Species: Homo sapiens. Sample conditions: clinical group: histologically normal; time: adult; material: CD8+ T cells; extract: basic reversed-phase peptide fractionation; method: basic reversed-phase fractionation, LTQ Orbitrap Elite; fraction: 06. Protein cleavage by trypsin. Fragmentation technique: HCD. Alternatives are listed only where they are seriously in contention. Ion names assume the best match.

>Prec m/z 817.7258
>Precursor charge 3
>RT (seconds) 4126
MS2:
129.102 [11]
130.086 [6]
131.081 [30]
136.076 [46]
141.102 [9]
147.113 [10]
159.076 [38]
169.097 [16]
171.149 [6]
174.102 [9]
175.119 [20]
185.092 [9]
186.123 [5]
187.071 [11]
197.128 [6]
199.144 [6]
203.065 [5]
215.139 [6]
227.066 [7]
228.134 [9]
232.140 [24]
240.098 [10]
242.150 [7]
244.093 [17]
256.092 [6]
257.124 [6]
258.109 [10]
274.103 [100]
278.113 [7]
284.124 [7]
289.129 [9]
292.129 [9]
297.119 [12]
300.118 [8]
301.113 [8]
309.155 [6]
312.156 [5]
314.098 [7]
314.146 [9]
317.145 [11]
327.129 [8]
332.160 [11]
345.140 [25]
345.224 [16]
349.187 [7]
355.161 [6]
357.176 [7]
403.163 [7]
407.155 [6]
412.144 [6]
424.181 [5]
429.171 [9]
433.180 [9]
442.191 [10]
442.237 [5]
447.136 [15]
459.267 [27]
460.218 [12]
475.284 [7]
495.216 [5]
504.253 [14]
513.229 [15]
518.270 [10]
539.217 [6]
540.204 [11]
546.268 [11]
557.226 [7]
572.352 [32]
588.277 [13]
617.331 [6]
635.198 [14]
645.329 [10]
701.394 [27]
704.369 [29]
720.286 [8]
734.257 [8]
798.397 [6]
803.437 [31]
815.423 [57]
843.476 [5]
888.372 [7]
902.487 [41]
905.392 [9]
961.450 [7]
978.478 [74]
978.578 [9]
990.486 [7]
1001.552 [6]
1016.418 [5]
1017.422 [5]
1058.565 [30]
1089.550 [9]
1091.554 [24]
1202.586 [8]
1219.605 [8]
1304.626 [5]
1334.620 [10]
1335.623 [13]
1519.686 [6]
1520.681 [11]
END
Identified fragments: 131.081 (a2), 136.076 (immonium Y), 159.076 (b2), 175.119 (y1), 232.140 (y2), 256.092 (b3-H2O), 258.109 (internal-ADA), 274.103 (b3), 284.124 (internal-DAP), 301.113 (internal-GQN[Deamidated]), 314.146 (internal-QQG), 317.145 (a4), 327.129 (b4-H2O), 332.160 (internal-PAY), 345.140 (b4), 345.224 (y3), 355.161 (internal-ADAP), 357.176 (internal-N[Deamidated]QL), 407.155 (internal-YNE), 424.181 (b5-H2O), 429.171 (internal-QGQN[Deamidated]), 442.191 (b5), 442.237 (y4-NH3), 459.267 (y4), 460.218 (internal-PAYQ), 495.216 (b6-H2O), 513.229 (b6), 572.352 (y5), 588.277 (internal-PAYQQ), 701.394 (y6), 961.450 (y16-NH3(2+))
Best match: SADAPAYQQGQN[Deamidated]QLYNELNLGR
Assignment confidence: very low, 35%
Next best: SADAPAYQQ[Deamidated]GQNQLYNELNLGR (very low, 20%); SADAPAYQ[Deamidated]QGQNQLYNELNLGR (very low, 20%); SADAPAYQQGQNQ[Deamidated]LYNELNLGR (very low, 10%)
The site of the modification is ambiguous.
Organism: Homo sapiens; Measured neutral mass: 2450.156 Da